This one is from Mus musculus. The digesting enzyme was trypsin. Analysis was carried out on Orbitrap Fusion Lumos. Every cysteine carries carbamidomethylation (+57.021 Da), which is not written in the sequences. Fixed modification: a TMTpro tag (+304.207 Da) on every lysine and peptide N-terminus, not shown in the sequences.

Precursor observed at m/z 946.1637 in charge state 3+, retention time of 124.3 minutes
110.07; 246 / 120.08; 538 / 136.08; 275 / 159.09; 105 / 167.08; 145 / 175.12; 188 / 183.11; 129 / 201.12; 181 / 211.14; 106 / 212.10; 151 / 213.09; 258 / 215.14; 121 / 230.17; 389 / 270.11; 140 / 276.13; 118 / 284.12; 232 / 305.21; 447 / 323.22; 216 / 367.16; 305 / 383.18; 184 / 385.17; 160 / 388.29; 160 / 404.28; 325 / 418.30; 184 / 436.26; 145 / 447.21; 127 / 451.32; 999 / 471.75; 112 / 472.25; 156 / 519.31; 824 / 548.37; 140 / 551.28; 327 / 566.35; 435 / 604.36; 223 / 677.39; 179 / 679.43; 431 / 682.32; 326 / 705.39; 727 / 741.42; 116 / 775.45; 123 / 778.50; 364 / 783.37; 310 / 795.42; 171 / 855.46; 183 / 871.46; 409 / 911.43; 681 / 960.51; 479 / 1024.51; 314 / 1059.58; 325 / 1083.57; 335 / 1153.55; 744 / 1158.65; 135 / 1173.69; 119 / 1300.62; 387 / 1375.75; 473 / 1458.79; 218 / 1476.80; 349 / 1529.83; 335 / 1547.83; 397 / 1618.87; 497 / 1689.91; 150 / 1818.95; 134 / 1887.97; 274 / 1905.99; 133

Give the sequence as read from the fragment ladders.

The 3+ precursor at m/z 946.1637 corresponds to a neutral mass of 2835.469 Da.

y ladder (C-terminus first), start = water + proton (19.018):
y1 451.32: +432.30 = K(+304.21)
y2 566.35: +115.03 = D
y3 679.43: +113.08 = L/I
y4 778.50: +99.07 = V
Whole peptide (MH+) minus the last y ion: 2057.98 = unidentified residues

b series from the N-terminal end, starting value H+ (1.007):
b1 436.26: +435.25 = M with the terminal +304.21
b2 551.28: +115.02 = D
b3 682.32: +131.04 = M
b4 783.37: +101.05 = T
b5 911.43: +128.06 = Q
b6 1024.51: +113.08 = L/I
b7 1153.55: +129.04 = E
b8 1300.62: +147.07 = F

b 1300.62 plus y 778.50 differs from the neutral mass plus two protons by 758.36 = unidentified residues

These singly charged ions give only part of the sequence: MDMTQLEF<758.36>VLDK. L stands for leucine or isoleucine, which have the same mass.

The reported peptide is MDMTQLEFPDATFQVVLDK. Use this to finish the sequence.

PDATFQV accounts for the 758.36 gap (calc. 758.360).
The peptide's calculated mass is 2835.468 Da.

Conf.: secure
Annotated peaks:
y1: 451.32
y2: 566.35
y3: 679.43
y4: 778.50
b1: 436.26
b2: 551.28
b3: 682.32
b4: 783.37
b5: 911.43
b6: 1024.51
b7: 1153.55
b8: 1300.62
internal PDA: 284.12
internal PDAT: 385.17
immonium F: 120.08
cleaved tag: 305.21